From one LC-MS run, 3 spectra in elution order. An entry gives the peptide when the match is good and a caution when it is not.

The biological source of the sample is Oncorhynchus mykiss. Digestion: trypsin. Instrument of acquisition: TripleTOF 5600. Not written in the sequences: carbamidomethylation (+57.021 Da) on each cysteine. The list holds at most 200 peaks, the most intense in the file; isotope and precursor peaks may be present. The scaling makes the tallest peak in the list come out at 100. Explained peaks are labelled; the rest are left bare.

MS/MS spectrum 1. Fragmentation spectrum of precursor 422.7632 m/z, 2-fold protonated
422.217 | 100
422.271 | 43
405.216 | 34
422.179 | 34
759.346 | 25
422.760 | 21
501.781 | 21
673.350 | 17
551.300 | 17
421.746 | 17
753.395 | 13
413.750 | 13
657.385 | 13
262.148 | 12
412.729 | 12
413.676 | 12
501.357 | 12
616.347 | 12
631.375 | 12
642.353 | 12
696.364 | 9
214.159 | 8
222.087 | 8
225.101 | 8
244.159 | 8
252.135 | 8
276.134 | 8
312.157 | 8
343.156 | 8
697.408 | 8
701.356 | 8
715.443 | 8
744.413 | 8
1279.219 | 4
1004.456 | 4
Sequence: no confident match
Neutral mass: 843.512 Da

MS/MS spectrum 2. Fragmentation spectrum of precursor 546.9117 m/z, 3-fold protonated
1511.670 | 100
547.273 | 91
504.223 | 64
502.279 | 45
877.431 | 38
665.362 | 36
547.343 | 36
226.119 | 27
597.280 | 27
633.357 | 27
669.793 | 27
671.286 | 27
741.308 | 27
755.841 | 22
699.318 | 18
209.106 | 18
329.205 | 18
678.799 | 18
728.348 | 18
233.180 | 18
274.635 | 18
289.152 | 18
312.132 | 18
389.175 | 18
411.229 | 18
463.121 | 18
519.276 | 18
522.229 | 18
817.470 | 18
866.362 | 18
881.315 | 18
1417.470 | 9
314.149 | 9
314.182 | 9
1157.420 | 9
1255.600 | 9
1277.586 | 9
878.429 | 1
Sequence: no confident match
Neutral mass: 1637.713 Da

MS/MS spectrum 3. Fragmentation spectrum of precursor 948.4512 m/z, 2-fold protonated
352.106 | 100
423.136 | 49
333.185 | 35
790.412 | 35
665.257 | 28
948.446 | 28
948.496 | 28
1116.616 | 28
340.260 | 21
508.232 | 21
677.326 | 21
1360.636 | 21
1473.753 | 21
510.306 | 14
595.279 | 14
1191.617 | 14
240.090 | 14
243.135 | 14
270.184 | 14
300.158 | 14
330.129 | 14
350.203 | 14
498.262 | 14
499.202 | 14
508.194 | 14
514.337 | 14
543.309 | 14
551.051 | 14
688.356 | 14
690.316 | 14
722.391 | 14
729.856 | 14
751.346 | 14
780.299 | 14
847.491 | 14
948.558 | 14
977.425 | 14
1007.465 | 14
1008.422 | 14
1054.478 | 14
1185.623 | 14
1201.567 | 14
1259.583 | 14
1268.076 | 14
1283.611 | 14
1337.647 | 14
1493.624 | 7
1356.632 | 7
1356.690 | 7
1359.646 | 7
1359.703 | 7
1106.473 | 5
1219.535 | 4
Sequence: unidentified
Neutral mass: 1894.888 Da